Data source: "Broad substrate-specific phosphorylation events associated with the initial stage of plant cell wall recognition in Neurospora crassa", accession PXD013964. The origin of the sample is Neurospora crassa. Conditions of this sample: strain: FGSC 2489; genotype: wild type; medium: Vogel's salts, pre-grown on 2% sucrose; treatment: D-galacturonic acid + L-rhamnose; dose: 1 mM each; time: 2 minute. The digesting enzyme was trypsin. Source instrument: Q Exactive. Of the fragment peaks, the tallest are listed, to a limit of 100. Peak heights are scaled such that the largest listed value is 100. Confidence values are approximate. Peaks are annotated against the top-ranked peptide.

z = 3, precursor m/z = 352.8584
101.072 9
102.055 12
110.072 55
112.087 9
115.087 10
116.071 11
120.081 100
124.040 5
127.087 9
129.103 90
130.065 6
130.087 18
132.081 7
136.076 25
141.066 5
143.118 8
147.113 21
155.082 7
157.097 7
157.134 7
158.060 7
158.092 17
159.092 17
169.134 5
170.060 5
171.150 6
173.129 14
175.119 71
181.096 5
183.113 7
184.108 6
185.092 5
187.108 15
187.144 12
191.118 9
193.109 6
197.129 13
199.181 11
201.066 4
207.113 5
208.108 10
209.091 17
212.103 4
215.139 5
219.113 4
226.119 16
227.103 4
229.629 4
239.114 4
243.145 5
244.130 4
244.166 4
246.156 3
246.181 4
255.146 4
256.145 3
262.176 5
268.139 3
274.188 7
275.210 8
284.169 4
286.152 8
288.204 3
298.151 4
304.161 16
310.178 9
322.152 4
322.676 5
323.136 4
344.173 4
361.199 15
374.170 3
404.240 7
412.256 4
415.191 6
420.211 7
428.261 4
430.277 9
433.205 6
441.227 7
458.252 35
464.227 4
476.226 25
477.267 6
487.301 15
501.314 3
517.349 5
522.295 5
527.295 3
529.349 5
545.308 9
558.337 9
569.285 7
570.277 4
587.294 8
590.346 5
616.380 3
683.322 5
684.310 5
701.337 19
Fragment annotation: y1 +R at 175.119; y2 +W at 361.199; y3 +P at 458.252; y3^2+ at 229.629; y4 +E at 587.294; y5 +N at 701.337; y1-NH3 at 158.092; y2-NH3 at 344.173; y3-NH3 at 441.227; y4-H2O at 569.285; y5-H2O at 683.322; y5-NH3 at 684.310; imm(E) at 102.055; imm(R-NH3) at 112.087; imm(W) at 159.092
Suggested sequence: LNKNEPWR (secure)
Monoisotopic mass: 1055.5512 Da
Share of listed intensity explained: 21%
Source protein: Alpha-aminoadipate reductase (lys-3, Q1K933)
Taxon: Neurospora crassa
Observed mass: 1055.553 Da
Residues the ladder does not order: L1-K3